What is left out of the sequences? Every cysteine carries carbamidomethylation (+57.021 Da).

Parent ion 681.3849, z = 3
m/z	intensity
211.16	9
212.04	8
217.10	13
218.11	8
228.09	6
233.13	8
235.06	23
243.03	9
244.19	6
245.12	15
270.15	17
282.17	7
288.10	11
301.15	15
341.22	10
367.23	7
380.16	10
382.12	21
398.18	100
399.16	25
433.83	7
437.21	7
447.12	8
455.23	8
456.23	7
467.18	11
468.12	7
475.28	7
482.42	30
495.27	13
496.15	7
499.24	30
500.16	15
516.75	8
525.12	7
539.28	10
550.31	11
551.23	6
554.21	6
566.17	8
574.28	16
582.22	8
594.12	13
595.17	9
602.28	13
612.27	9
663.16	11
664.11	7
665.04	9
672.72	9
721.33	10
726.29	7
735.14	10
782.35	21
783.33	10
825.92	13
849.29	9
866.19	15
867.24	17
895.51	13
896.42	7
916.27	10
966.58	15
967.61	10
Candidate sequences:
1) SM[+15.9949]FIVSANPLALGLLTPPGK | 99%
Modifications: oxidation on M2
Share of listed intensity explained: 48%
Backbone bonds with an ion: 11 of 19
Protein's organism: Bacillus subtilis
Residues whose order the peaks leave open: S1-M2, V5-P9, G13-L14, P18-K20
Peak labels: y3 301.15, y4 398.18, y5 499.24, y6 612.27, y8 782.35, y9 895.51, y10 966.58, b2 235.06, b3 382.12, b4 495.27, b9(2+) 482.42, b11(2+) 574.28, y4-H2O 380.16, b8-NH3 849.29, a4 467.18, y4 isotope 399.16, y8 isotope 783.33, y9 isotope 896.42, y10 isotope 967.61

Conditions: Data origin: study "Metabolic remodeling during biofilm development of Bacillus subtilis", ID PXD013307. The sample under study is from Bacillus subtilis subsp. subtilis NCIB 3610 = ATCC 6051 = DSM 10. Recorded for this sample: strain: NCIB 3610; material: pellicle biofilm cells; time: 28 h. The proteins underwent trypsin digestion. The peptide ions were fragmented by HCD. Fragments were measured at unit resolution, so match them within 0.5 m/z.